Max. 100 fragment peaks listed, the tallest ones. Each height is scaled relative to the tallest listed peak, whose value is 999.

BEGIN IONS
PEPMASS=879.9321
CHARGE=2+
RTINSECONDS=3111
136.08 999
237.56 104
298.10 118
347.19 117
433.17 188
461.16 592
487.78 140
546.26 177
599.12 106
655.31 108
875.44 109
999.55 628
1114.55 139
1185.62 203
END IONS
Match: [Gln->pyro-Glu]-QGEYIADPAQTAAIAEK [fairly high, 90%]
Formula: C77H119N19O28 | Matched intensity: 80% | Bond coverage: 6 of 16 | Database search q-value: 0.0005
What each peak is: imm Y at 136.08 | b3 at 298.10 | y3 at 347.19 | a4 at 433.17 | b4 at 461.16 | y10 at 999.55 | y11 at 1114.55 | y12 at 1185.62

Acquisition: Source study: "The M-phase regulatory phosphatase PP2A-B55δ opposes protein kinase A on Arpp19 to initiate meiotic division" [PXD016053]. Sample: Xenopus laevis. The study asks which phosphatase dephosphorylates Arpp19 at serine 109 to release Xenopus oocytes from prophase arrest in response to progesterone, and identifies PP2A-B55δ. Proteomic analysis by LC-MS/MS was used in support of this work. The digestion used trypsin. For these measurements the instrument was Q Exactive Plus.